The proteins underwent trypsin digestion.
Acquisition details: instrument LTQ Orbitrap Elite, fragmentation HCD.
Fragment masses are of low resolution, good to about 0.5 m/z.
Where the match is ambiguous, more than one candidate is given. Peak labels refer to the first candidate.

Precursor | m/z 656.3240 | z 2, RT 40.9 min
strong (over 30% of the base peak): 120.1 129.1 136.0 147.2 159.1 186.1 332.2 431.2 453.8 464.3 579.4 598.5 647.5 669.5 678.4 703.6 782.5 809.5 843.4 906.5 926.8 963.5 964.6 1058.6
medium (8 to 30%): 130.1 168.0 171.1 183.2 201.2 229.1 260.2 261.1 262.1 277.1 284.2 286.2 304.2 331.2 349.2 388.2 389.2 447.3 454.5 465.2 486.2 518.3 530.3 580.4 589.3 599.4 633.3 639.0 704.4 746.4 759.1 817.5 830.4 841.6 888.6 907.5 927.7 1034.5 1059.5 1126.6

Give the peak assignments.
647.5  precursor-H2O++
136.0  Y immonium
906.5  y8+
963.5  y9+
464.3  y4+
579.4  y5+
453.8  y8++
678.4  y6+
332.2  b3-NH3+
147.2  y1+
120.1  F immonium
186.1  b2+
129.1  y1-H2O+
964.6  y9+ isotope
809.5  y7+
486.2  b5-NH3+
389.2  b4-NH3+
349.2  b3+
1034.5  b10-H2O+
260.2  y2+
447.3  y4-NH3+
830.4  b8-H2O+
1126.6  y10+
907.5  y8+ isotope
465.2  y4+ isotope
331.2  b3-H2O+
388.2  b4-H2O+
580.4  y5+ isotope

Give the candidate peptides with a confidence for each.
#1 QGYGPMVDGFIK 99%